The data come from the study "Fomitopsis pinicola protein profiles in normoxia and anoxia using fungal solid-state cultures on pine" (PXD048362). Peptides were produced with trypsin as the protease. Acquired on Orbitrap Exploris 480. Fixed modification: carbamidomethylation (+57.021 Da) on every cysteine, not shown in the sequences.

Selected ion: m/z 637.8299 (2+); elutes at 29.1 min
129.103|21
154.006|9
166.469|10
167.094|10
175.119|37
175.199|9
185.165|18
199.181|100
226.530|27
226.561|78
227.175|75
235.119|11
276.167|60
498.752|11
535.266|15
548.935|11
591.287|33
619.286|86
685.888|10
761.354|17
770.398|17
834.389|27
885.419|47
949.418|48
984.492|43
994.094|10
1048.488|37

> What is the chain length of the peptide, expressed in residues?
The peptide is 11 residues long.

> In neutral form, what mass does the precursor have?
Computed: 1273.645 Da. Method: (m/z − 1.00728) × 2.

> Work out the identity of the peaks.
175.119 y1; 535.266 y4; 834.389 y7; 949.418 y8; 1048.488 y9; 227.175 b2; 885.419 y8-CH4SO; 984.492 y9-CH4SO; 199.181 a2

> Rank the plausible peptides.
LLVDGNQNM(ox)VR, 99%

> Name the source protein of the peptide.
Beta-mannosidase B (DAEQUDRAFT_704925, A0A165SV10, Daedalea quercina), residues 358 to 368; it is shared, with other genes numbering 1.

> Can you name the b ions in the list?
b2.

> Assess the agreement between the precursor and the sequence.
Since the calculated m/z is 637.8297, the error works out to +0.3 ppm.

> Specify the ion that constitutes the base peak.
m/z 199.181: a2, the first 2 residues (LL), charge 1+, minus CO.